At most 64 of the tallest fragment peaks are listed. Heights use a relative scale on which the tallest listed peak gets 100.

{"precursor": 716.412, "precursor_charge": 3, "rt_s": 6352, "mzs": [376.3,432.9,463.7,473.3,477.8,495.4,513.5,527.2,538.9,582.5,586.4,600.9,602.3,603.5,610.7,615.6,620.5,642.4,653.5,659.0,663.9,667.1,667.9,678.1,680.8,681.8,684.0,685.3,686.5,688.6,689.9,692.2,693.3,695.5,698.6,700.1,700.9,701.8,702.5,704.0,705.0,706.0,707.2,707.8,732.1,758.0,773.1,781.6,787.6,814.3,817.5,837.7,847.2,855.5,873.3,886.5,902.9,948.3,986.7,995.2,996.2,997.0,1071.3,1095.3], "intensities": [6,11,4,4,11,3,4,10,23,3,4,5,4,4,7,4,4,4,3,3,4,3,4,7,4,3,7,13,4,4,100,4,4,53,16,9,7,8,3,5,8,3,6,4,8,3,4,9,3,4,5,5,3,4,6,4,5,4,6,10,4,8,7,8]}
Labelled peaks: {"y4": 473.3, "y5 +L": 586.4, "y6 +V": 685.3, "y12^2+": 642.4, "b3^2+ +(tmt)-K(tmt)YN": 432.9, "b5^2+ +PD": 538.9, "b10^2+": 781.6}
Leading candidate: (tmt)-K(tmt)YNPDSGLEVLAVQR (99%)
Chemical formula: C90[13C]8H161N23[15N]2O28
Intensity explained: 13%
Backbone bonds with an ion: 5 of 14
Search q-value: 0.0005
Species: Homo sapiens
Neutral mass: 2146.214 Da
Order taken from the database: K1-N3, P4-D5, S6-E9, A12-R15

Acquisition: Sample species: Homo sapiens. Recorded for this sample: run type: fraction series; material: hiPSC-derived pancreatic endocrine cells and adult pancreatic islets (mixed in TMT pool); extract: basic pH reversed-phase peptide fraction. Protease used: trypsin. Mass spectrometer: Orbitrap Fusion. Fragmentation method: CID. MS2 resolution: low (0.5 m/z tolerance).